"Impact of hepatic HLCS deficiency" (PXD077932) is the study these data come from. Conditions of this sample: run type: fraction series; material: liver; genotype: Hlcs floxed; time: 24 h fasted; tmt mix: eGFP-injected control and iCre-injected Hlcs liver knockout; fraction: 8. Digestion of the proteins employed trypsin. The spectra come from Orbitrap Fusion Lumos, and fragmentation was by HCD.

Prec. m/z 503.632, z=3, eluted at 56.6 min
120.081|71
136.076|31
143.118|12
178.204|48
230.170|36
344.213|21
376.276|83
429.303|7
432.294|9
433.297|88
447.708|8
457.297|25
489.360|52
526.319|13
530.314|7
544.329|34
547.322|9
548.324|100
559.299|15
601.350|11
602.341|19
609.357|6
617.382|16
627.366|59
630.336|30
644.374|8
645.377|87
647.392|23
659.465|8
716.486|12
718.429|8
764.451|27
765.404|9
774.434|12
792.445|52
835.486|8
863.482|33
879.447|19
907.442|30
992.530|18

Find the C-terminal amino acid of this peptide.
Lysine, symbol K.

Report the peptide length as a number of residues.
Length: 12 residues.

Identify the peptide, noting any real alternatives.
RTPFGAYGGLLK(tmt) (prob. 99%)

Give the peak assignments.
120.081 → imm F
136.076 → imm Y
230.170 → intact tag
376.276 → y1+
489.360 → y2+
559.299 → b5+
602.341 → a6+
630.336 → b6+
659.465 → y4+
716.486 → y5+
879.447 → a9+
907.442 → b9+